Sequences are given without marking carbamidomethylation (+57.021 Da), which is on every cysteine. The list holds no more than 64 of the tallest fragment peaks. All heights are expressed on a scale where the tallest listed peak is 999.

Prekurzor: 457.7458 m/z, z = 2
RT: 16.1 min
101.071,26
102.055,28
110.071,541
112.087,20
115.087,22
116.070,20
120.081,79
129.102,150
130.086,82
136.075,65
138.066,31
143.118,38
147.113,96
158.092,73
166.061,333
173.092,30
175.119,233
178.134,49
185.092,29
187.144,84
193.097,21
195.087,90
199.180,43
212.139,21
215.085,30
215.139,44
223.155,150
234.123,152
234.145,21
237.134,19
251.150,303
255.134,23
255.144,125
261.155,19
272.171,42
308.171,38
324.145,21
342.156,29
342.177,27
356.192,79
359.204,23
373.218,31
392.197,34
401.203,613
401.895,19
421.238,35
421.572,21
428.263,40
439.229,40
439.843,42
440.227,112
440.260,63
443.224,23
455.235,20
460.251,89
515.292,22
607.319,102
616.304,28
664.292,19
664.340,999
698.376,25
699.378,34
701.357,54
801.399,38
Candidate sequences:
- IHGFSPTR, probability 0.98
Modified residues: none | Chemical formula: C41H63N13O11 | Calculated monoisotopic mass: 913.4770 Da | Intensity explained: 62% | Backbone bonds with an ion: 6 of 7 | From protein: Alpha-1B-glycoprotein (A1bg, Q19LI2) | Neutral mass: 913.477 Da | Order not fixed by the main ion series: P6-T7
Assigned peaks:
101.071,26 ?
102.055,28 ?
110.071,541 H immonium
112.087,20 R-NH3 immonium
115.087,22 ?
116.070,20 ?
120.081,79 F immonium
129.102,150 ?
130.086,82 ?
136.075,65 ?
138.066,31 ?
143.118,38 ?
147.113,96 ?
158.092,73 y1-NH3
166.061,333 ?
173.092,30 ?
175.119,233 y1
178.134,49 ?
185.092,29 internal-SP
187.144,84 ?
193.097,21 ?
195.087,90 internal-HG
199.180,43 ?
212.139,21 ?
215.085,30 ?
215.139,44 ?
223.155,150 a2
234.123,152 ?
234.145,21 ?
237.134,19 ?
251.150,303 b2
255.134,23 ?
255.144,125 ?
261.155,19 ?
272.171,42 ?
308.171,38 b3
324.145,21 ?
342.156,29 internal-HGF
342.177,27 ?
356.192,79 y3-NH3
359.204,23 ?
373.218,31 y3
392.197,34 y7-H2O²⁺
401.203,613 y7²⁺
401.895,19 ?
421.238,35 ?
421.572,21 ?
428.263,40 ?
439.229,40 ?
439.843,42 ?
440.227,112 ?
440.260,63 ?
443.224,23 y4-NH3
455.235,20 b4
460.251,89 y4
515.292,22 ?
607.319,102 y5
616.304,28 ?
664.292,19 ?
664.340,999 y6
698.376,25 ?
699.378,34 ?
701.357,54 ?
801.399,38 y7

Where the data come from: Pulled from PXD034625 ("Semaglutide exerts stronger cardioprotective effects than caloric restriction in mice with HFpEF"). Sampled organism(s): Mus musculus. Aged female mice were fed a high-fat diet with angiotensin II infusion to model HFpEF, then treated with semaglutide, vehicle or pair feeding, and compared with chow controls. Left ventricle and plasma proteomes were measured. Sample details: material: blood plasma. Enzyme: trypsin. Precursor fragmentation: HCD.